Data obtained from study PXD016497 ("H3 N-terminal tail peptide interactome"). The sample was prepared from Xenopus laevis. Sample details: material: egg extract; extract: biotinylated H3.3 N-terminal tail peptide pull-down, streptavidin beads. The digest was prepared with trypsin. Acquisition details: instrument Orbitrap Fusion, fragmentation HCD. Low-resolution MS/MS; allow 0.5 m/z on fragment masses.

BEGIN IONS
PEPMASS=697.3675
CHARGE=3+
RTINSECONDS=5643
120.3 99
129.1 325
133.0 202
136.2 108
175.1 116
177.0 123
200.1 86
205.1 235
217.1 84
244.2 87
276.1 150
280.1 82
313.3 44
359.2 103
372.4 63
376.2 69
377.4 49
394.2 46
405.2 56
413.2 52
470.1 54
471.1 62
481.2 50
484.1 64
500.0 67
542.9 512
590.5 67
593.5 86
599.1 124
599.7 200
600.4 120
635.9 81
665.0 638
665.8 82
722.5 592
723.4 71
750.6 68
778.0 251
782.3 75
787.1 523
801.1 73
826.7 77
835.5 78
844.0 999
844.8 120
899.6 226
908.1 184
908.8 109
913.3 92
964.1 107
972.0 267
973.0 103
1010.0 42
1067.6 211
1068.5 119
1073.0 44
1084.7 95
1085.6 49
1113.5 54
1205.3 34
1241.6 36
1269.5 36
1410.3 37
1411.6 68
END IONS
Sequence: FGAQNEDMLPSIMVLLRR
Confidence in the match: 99%
PTMs: none; Theoretical neutral mass: 2089.0813 Da; Share of listed intensity explained: 58%; Bonds covered: 10 of 17; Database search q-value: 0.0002; Observed mass: 2089.081 Da; Residues the ladder does not order: P10-R17
Ion assignments:
175.1 → y1
177.0 → a2
205.1 → b2
276.1 → b3
313.3 → y2-H2O
376.2 → a4
542.9 → y9++
590.5 → y10-H2O++
599.1 → y10++
665.0 → y11++
722.5 → y12++
778.0 → y13-H2O++
787.1 → y13++
844.0 → y14++
908.1 → y15++
972.0 → y17++
1067.6 → y9-NH3
1068.5 → y9-NH3 13C
1084.7 → y9
1085.6 → y9 13C